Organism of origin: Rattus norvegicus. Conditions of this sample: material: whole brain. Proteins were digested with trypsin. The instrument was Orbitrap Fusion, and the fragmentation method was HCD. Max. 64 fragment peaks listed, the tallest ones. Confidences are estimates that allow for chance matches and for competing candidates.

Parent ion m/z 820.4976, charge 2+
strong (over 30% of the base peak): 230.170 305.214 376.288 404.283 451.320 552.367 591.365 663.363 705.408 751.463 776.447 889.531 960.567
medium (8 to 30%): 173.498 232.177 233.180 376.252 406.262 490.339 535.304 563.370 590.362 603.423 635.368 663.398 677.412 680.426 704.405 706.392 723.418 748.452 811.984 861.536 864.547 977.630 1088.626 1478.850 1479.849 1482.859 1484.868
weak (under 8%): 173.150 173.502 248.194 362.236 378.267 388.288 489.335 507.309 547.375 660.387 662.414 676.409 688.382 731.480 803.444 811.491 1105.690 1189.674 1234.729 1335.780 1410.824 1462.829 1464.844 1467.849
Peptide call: (tmtpro)-TEQLIAQTK(tmtpro), probability 99%
Formula: C60[13C]14H128N14[15N]4O22
Calculated monoisotopic mass: 1638.9802 Da
Matched intensity: 52%
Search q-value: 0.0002
Taxon: Rattus norvegicus
Precursor neutral mass: 1638.981 Da
Matched peaks: y(1) = 451.320 | y(2) = 552.367 | y(3) = 680.426 | y(4) = 751.463 | y(5) = 864.547 | y(6) = 977.630 | y(7) = 1105.690 | y(8) = 1234.729 | b(1) = 406.262 | b(2) = 535.304 | b(3) = 663.363 | b(4) = 776.447 | b(5) = 889.531 | b(6) = 960.567 | b(7) = 1088.626 | b(8) = 1189.674 | y(3)-18 = 662.414 | y(3)-17 = 663.398 | a(1) = 378.267 | a(2) = 507.309 | a(3) = 635.368 | a(4) = 748.452 | a(5) = 861.536 | precursor-18(2+) = 811.491 | precursor-17(2+) = 811.984 | intact tag = 305.214